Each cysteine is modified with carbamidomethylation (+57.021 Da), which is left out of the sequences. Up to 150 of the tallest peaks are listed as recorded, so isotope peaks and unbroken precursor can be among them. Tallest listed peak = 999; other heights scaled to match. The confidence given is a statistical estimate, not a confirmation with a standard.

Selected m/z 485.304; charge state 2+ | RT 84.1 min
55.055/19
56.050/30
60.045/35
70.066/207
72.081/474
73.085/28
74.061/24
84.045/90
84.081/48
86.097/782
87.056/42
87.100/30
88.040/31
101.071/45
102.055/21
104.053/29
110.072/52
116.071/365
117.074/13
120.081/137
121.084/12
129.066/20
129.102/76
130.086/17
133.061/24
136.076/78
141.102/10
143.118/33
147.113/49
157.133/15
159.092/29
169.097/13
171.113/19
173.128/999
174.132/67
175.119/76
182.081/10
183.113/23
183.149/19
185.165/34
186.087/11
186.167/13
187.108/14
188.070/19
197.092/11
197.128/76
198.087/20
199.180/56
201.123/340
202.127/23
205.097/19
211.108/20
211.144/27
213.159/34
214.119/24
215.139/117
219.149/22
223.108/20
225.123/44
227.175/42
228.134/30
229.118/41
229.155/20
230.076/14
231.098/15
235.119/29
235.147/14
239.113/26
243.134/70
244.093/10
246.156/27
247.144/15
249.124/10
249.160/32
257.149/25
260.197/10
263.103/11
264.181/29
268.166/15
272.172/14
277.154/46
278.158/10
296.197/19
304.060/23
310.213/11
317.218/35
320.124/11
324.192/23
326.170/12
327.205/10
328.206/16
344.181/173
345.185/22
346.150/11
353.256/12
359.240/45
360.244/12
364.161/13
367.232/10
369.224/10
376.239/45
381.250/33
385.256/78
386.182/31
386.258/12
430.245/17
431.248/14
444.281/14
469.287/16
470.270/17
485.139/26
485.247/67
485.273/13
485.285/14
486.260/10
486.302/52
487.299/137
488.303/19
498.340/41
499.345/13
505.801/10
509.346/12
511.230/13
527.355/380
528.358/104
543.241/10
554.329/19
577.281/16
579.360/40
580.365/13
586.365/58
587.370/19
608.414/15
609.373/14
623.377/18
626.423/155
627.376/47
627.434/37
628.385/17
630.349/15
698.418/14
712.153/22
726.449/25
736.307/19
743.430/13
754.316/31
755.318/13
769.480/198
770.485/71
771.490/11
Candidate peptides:
- SLE[+14.0157]VPLGLK (90%)
Mods: methylation on E3; Intensity explained: 61%; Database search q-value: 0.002; Protein match: Amino oxidase (CNAG_01627, J9VTQ9); Location: 164-172; Species: Cryptococcus neoformans; Neutral mass: 968.593 Da; Residues whose order the peaks leave open: S1-L2, P5-L6
Fragment matches:
y1: 147.113
y2: 260.197
y3: 317.218
y5: 527.355
y5++: 264.181
y6: 626.423
y7: 769.480
b2: 201.123
b3: 344.181
y1-H2O: 129.102
y1-NH3: 130.086
y7-H2O++: 376.239
b2-H2O: 183.113
b3-H2O: 326.170
a1: 60.045
a2: 173.128
int(LG-CO): 143.118
int(LG): 171.113
int(PL-CO): 183.149
int(VP): 197.128
int(PL): 211.144
int(E[+14.0157]V-CO): 215.139
int(E[+14.0157]V-H2O): 225.123
int(LE[+14.0157]-CO): 229.155
int(E[+14.0157]V): 243.134
int(LE[+14.0157]): 257.149
int(PLG): 268.166
int(VPL): 310.213
int(VPLG): 367.232
int(PLGL): 381.250
imm P: 70.066
imm V: 72.081
imm K-NH3: 84.081
imm L/I: 86.097
imm V isotope: 73.085
imm L/I isotope: 87.100
a2 isotope: 174.132
b2 isotope: 202.127
b3 isotope: 345.185
y5 isotope: 528.358
y7 isotope: 770.485
y7 2nd isotope: 771.490

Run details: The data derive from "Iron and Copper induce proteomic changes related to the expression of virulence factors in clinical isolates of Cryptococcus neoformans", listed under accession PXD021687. Source species: Cryptococcus neoformans VNI. The study asks how combined iron and copper exposure changes the cytoplasmic proteome of two clinical isolates of Cryptococcus neoformans var. grubii VNI with high and low pathogenicity. Each isolate was grown in minimal medium with or without 50 µM iron plus 500 µM copper, in four biological replicates, and the conditions were compared by label-free quantitative proteomics. Recorded for this sample: strain: clinical isolate 2807 (VNI); material: cytoplasmic protein extract of yeast cells; medium: minimal medium. Enzyme used for proteolysis: trypsin. The mass spectrometer was Q Exactive HF.